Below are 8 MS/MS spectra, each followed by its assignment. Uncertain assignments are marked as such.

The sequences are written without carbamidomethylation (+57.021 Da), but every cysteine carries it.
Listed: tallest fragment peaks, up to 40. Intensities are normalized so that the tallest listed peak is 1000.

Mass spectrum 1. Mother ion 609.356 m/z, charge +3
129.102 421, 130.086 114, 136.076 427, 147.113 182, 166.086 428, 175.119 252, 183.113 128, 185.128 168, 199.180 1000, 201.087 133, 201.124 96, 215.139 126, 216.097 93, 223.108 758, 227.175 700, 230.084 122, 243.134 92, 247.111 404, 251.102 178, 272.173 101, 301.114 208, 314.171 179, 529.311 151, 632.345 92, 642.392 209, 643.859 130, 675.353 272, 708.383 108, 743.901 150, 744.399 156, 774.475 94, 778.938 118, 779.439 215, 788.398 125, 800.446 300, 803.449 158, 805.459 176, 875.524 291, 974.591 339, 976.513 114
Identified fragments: y1+ at 175.119, y6+ at 675.353, y7+ at 803.449, y11++ at 643.859, y12++ at 708.383, y13++ at 743.901, y14++ at 800.446, b2+ at 227.175, a2+ at 199.180, int(LAE) at 314.171, y13++ 13C at 744.399
Peptide call: ILLAELEQLKGQGK[Carbamyl]SR - very low, 25%; or ILLAELEQLK[Carbamyl]GQGKSR - very low, 10%; or other - medium, 65%

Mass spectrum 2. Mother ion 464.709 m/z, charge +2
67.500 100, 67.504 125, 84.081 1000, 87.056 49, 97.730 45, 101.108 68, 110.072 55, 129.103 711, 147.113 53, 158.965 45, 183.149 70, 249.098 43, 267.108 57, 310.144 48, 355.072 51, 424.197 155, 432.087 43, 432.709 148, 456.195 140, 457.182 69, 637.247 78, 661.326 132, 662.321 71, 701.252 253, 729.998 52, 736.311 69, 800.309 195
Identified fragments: y1+ at 147.113, y2+ at 310.144, y3+ at 457.182, y5+ at 701.252, y6+ at 800.309, y1-H2O+ at 129.103, y5-CH4SO+ at 637.247, a1+ at 101.108, parent-CH4SO++ at 432.709, parent-NH3++ at 456.195, immonium K-NH3 at 84.081
Peptide call: KVEDM[Oxidation]M[Dioxidation]K - fairly high, 90%
Calculated monoisotopic mass: 927.4042 Da
Matched intensity: 70%

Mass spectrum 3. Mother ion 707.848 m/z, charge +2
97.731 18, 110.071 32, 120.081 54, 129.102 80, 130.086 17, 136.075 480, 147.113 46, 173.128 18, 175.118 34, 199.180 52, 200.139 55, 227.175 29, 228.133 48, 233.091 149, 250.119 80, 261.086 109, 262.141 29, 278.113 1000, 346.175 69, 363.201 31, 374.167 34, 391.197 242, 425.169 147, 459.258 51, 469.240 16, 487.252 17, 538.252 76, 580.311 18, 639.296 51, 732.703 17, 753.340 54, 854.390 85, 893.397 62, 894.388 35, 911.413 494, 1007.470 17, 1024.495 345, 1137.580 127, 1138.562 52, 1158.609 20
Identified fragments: y1+ at 147.113, y2+ at 262.141, y3+ at 425.169, y4+ at 538.252, y5+ at 639.296, y6+ at 753.340, y7+ at 854.390, y8+ at 911.413, y9+ at 1024.495, y10+ at 1137.580, b2+ at 278.113, b3+ at 391.197, y1-H2O+ at 129.102, y1-NH3+ at 130.086, y8-H2O+ at 893.397, y8-NH3+ at 894.388, y9-NH3+ at 1007.470, b2-NH3+ at 261.086, b3-NH3+ at 374.167, b4-NH3+ at 487.252, a2+ at 250.119, a3+ at 363.201, int(IL-CO) at 199.180, int(NI-CO) at 200.139, int(IL) at 227.175, int(NI) at 228.133, immonium Y at 136.075
Peptide call: YNILGTNTIM[Dioxidation]DK - fairly high, 90%
Calculated monoisotopic mass: 1413.6810 Da
Matched intensity: 88%

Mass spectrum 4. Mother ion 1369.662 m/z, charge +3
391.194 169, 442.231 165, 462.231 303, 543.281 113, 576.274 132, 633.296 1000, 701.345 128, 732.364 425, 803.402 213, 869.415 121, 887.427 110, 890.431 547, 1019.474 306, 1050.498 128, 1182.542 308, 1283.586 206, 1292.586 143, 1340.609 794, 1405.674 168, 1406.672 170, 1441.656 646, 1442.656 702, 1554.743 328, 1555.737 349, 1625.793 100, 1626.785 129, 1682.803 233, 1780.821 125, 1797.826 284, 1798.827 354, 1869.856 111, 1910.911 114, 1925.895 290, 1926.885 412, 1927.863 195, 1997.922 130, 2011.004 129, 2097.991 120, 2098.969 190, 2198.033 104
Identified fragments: y16+ at 1797.826, y17+ at 1910.911, b15+ at 1625.793, b19+ at 2097.991, y16-NH3+ at 1780.821, y16-H2O++ at 890.431, b15+ 13C at 1626.785, y16+ 13C at 1798.827
Peptide call: TATAGRSKSFNNHRPMDPEVIAQDIEATMNSALNELR + a sodium ion in place of a proton (+21.982 Da) (site open) - low, 40%; or other - low, 60%

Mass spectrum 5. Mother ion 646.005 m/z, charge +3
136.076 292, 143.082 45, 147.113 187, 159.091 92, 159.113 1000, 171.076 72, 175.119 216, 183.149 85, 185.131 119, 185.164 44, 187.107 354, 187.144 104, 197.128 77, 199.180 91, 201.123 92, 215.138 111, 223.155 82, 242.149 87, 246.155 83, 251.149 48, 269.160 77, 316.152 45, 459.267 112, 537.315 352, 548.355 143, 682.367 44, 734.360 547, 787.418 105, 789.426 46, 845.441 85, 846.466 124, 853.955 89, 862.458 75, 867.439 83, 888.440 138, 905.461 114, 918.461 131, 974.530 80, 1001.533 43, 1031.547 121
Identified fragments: y1+ at 175.119, y2+ at 246.155, y4+ at 459.267, y7+ at 734.360, y8+ at 905.461, b2+ at 187.107, b3+ at 316.152, b7+ at 787.418, b8+ at 918.461, b9+ at 1031.547, y8-NH3+ at 888.440, a2+ at 159.113, int(TL-CO) at 187.144, int(TL-H2O) at 197.128, int(TL) at 215.138
Peptide call: SVETLKEMIK[Carbamyl]SGMNVAR - fairly high, 90%
Calculated monoisotopic mass: 1934.9918 Da
Matched intensity: 56%

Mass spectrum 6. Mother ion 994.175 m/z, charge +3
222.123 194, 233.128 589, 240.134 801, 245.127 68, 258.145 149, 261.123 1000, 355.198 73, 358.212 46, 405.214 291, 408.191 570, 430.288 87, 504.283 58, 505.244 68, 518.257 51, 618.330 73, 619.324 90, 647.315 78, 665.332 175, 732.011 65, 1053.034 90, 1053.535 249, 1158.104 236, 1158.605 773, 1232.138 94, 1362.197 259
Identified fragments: y3+ at 430.288, y17++ at 1053.535, y19++ at 1158.605, y20++ at 1232.138, y22++ at 1362.197, b2+ at 258.145, b3+ at 355.198, b4+ at 518.257, b5+ at 665.332, b2-H2O+ at 240.134, b5-H2O+ at 647.315, int(PY-CO) at 233.128, int(FP) at 245.127, int(PY) at 261.123, int(FPI) at 358.212, int(PYF) at 408.191, int(PYFP) at 505.244, int(PYFPI) at 618.330
Peptide call: EKPYFPIPEEYTFIQN[Deamidated]VPLEDRVR - medium, 70%; or EKPYFPIPEEYTFIQ[Deamidated]NVPLEDRVR - very low, 15%; or other - very low, 15%

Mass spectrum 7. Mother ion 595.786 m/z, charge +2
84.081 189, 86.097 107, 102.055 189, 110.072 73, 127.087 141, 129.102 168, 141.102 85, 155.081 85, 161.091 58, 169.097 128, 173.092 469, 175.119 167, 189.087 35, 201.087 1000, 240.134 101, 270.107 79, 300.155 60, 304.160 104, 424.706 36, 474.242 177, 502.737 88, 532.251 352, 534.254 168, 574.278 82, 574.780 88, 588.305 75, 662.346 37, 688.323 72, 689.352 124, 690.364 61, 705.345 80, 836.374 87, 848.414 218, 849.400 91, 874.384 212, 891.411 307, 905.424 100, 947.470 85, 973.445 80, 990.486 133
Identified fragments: y1+ at 175.119, y2+ at 304.160, y4+ at 534.254, y5+ at 705.345, y7+ at 891.411, y8+ at 990.486, b2+ at 201.087, b3+ at 300.155, y5-NH3+ at 688.323, y7-NH3+ at 874.384, y8-NH3+ at 973.445, a2+ at 173.092, immonium E at 102.055
Peptide call: AEVGEK[Carbamyl]TEER - fairly high, 90%
Calculated monoisotopic mass: 1189.5575 Da
Matched intensity: 51%

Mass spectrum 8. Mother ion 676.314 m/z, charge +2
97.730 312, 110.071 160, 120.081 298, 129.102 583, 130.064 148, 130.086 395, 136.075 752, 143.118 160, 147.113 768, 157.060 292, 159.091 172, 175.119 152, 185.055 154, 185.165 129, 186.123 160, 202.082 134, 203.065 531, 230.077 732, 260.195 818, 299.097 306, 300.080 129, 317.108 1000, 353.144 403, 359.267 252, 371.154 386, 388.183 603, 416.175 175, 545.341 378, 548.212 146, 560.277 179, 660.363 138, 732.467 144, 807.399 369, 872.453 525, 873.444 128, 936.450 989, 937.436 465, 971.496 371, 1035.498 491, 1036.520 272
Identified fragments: y1+ at 147.113, y2+ at 260.195, y3+ at 359.267, y4+ at 545.341, y5+ at 660.363, y6+ at 807.399, y7+ at 936.450, y8+ at 1035.498, b2+ at 203.065, b3+ at 317.108, b4+ at 416.175, y1-H2O+ at 129.102, y1-NH3+ at 130.086, b2-H2O+ at 185.055, b3-H2O+ at 299.097, b3-NH3+ at 300.080, a4+ at 388.183, int(N[Deamidated]N-CO) at 202.082, int(N[Deamidated]N) at 230.077, int(M[Oxidation]DWV) at 548.212, immonium W at 159.091
Peptide call: SN[Deamidated]NVEM[Oxidation]DWVLK - medium, 75%; or SNN[Deamidated]VEM[Oxidation]DWVLK - very low, 25%

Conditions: Organism: Homo sapiens. The peptides result from digestion with trypsin. Recorded with HCD fragmentation (instrument: Q Exactive Plus).